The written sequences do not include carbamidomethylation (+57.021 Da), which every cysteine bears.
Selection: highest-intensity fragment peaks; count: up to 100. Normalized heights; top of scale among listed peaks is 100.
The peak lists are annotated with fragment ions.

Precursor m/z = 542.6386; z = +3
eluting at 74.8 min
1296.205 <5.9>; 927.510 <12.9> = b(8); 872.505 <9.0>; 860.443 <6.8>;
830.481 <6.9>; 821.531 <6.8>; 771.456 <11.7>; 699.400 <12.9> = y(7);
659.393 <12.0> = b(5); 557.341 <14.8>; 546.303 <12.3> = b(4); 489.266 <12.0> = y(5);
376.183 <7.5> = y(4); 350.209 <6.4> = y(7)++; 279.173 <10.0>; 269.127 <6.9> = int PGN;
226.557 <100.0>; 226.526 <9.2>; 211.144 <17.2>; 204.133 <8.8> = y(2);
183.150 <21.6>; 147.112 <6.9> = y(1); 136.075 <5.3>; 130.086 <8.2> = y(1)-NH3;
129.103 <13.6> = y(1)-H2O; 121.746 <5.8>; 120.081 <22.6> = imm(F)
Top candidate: FRIELPGNPILGDGK [99%]
Mods: none
Chemical formula: C74H120N20O21
Calculated monoisotopic mass: 1624.8937 Da
Intensity explained: 38%
Observed mass: 1624.894 Da
Order not shown by the fragments: F1-E4, P6-N8, P9-I10, G12-D13

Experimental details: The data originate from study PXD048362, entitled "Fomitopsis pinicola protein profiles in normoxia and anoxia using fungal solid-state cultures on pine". Source species: Fomitopsis pinicola. The digesting enzyme was trypsin. The data come from Orbitrap Exploris 480.